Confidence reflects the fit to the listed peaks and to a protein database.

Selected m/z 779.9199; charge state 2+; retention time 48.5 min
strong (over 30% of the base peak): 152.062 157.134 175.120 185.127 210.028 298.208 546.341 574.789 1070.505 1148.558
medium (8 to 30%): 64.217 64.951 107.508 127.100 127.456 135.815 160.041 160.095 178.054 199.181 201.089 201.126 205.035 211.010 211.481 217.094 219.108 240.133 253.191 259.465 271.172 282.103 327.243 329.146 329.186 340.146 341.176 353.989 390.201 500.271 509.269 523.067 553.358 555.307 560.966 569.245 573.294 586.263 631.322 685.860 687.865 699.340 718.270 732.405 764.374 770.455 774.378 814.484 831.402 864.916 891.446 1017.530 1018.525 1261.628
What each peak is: a2 157.134, y1 175.120, b2 185.127, b3 298.208, y5 546.341, y11++ 574.789, y12++ 631.322, y13++ 687.865, y8 891.446, y11 1148.558, y12 1261.628
Best match: ALLLGEATEDKSVGR
How sure: high
Mods: none; Calculated mass: 1557.8362 Da; Intensity explained: 29%; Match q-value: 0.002; Protein match: NUC153 domain-containing protein (CHLRE_10g452500v5, A8I029); Residues: 582-596; Order taken from the database: A1-L2, G5-A7, T8-D10, K11-G14

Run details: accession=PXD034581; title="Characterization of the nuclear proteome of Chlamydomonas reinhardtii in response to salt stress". The sample material stems from Chlamydomonas reinhardtii. Sample conditions: strain: CC-503 cw92 mt+; material: cells; extract: nuclear proteins; medium: TAP medium; time: 24 h. Digestion of the proteins employed trypsin. The instrument was maXis.